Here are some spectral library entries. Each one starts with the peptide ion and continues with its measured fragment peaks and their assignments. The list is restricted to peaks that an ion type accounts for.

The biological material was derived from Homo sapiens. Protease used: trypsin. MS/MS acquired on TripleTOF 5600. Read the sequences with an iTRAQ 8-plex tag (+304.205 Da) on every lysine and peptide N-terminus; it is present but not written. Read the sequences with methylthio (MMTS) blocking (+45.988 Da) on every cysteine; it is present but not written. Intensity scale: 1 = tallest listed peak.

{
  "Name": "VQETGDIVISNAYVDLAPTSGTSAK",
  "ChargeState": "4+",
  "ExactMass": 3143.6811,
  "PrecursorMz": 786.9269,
  "ions": [[305.203, 0.167, "y3^2"], [404.278, 0.329, "b1"], [451.316, 1.000, "y1"], [522.352, 0.206, "y2"], [532.339, 0.165, "b2"], [609.388, 0.288, "y3"], [710.436, 0.206, "y4"], [767.456, 0.288, "y5"], [854.497, 0.165, "y6"], [934.476, 0.494, "b6"], [1034.594, 0.247, "y8-18"], [1047.577, 0.289, "b7"], [1052.573, 0.329, "y8"], [1146.615, 0.412, "b8"]]
}
Estimated confidence: 0.99

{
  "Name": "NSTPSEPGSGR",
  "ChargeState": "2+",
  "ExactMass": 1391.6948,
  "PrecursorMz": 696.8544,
  "ions": [[175.122, 0.017, "y1"], [419.249, 0.089, "b1"], [473.250, 0.216, "y5"], [478.289, 0.017, "a2"], [488.286, 0.023, "b2-18"], [506.281, 0.036, "b2"], [579.333, 0.022, "a3"], [589.319, 0.028, "b3-18"], [607.336, 0.062, "b3"], [688.332, 0.022, "parent-17^2"], [786.375, 0.062, "y8"], [902.439, 0.023, "b6-18"], [920.459, 0.034, "b6"], [974.444, 0.079, "y10"], [1161.557, 0.013, "b9"], [1392.700, 1.000, "parent"]]
}
Estimated confidence: 0.99

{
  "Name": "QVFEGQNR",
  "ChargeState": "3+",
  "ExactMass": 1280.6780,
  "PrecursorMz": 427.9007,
  "ions": [[101.071, 0.043, "imm. Q"], [102.055, 0.025, "imm. E"], [112.088, 0.027, "imm. R-17"], [158.092, 0.085, "y1-17"], [175.120, 0.137, "y1"], [186.087, 0.089, "internal GQ"], [249.125, 0.083, "internal FE-28"], [272.137, 0.085, "y2-17"], [277.118, 0.066, "internal FE"], [289.164, 0.055, "y2"], [305.210, 0.107, "tag ion"], [405.273, 0.093, "a1"], [417.219, 0.036, "y3"], [433.271, 1.000, "b1"], [457.220, 0.051, "y4-17"], [474.240, 0.438, "y4"], [504.337, 0.094, "a2"], [515.311, 0.032, "b2-17"], [532.338, 0.296, "b2"], [585.279, 0.072, "y5-18"], [586.263, 0.039, "y5-17"], [603.284, 0.408, "y5"], [733.336, 0.025, "y6-17"], [750.356, 0.175, "y6"], [849.426, 0.051, "y7"]]
}
Estimated confidence: 0.99

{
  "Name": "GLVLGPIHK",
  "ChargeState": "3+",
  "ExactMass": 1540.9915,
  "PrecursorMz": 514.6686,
  "ions": [[110.072, 0.657, "imm. H"], [127.086, 0.066, "internal GP-28"], [155.081, 0.157, "internal GP"], [305.211, 0.240, "tag ion"], [362.232, 0.656, "b1"], [447.324, 0.476, "a2"], [451.314, 0.846, "y1"], [475.313, 1.000, "b2"], [546.392, 0.120, "a3"], [574.383, 0.864, "b3"], [588.375, 0.306, "y2"], [687.463, 0.109, "b4"], [701.462, 0.071, "y3"], [744.488, 0.490, "b5"], [798.517, 0.067, "y4"], [855.534, 0.068, "y5"], [954.632, 0.079, "b7"], [1541.995, 0.265, "parent"]]
}
Estimated confidence: 0.99

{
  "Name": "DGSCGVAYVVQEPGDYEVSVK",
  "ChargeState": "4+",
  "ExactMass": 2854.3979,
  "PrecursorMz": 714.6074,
  "ions": [[136.076, 0.601, "imm. Y"], [235.144, 0.086, "internal YV-28"], [263.140, 0.061, "internal YV"], [270.108, 0.233, "internal PGD"], [293.115, 0.098, "internal YE"], [305.210, 0.073, "tag ion"], [451.313, 1.000, "y1"], [550.380, 0.202, "y2"], [637.415, 0.343, "y3"], [649.351, 0.080, "y9^2"], [736.491, 0.245, "y4"], [770.307, 0.576, "b5"], [869.366, 0.187, "b6"], [940.421, 0.547, "b7"], [1075.487, 0.024, "a8"], [1103.486, 0.352, "b8"], [1137.547, 0.024, "y18-18^2"], [1200.623, 0.024, "y8"], [1202.552, 0.159, "b9"], [1297.698, 0.037, "y9"]]
}
Estimated confidence: 0.99